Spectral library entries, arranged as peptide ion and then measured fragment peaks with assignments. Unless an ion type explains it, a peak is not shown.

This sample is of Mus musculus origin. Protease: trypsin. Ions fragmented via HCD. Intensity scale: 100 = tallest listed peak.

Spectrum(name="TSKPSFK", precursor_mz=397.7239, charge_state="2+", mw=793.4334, mz=np.array([693.393, 675.383, 648.333, 630.324, 620.341, 606.361, 588.351, 501.271, 483.256, 478.266, 460.255, 388.719, 381.214, 363.203, 347.200, 338.195, 332.160, 317.181, 314.150, 303.684, 299.171, 295.169, 294.181, 276.171, 226.155, 216.134, 198.124, 189.087, 185.092, 171.076, 167.082, 161.092, 147.113]), intensity=np.array([24, 4, 6, 3, 1, 30, 7, 1, 2, 100, 16, 9, 13, 3, 14, 2, 9, 2, 9, 8, 2, 5, 16, 3, 2, 17, 5, 12, 5, 2, 3, 21, 18]), annotation=["y6", "y6-H2O", "b6", "b6-H2O", "a6", "y5", "y5-H2O", "b5", "b5-H2O", "y4", "y4-H2O", "p-H2O^2", "y3", "y3-H2O", "y6^2", "y6-H2O^2", "int PSF", "b3", "int PSF-H2O", "y5^2", "b3-H2O", "y5-NH3^2", "y2", "y2-H2O", "int KP", "int SK", "int SK-H2O", "b2", "int PS", "b2-H2O", "int PS-H2O", "a2", "y1"])
How sure: secure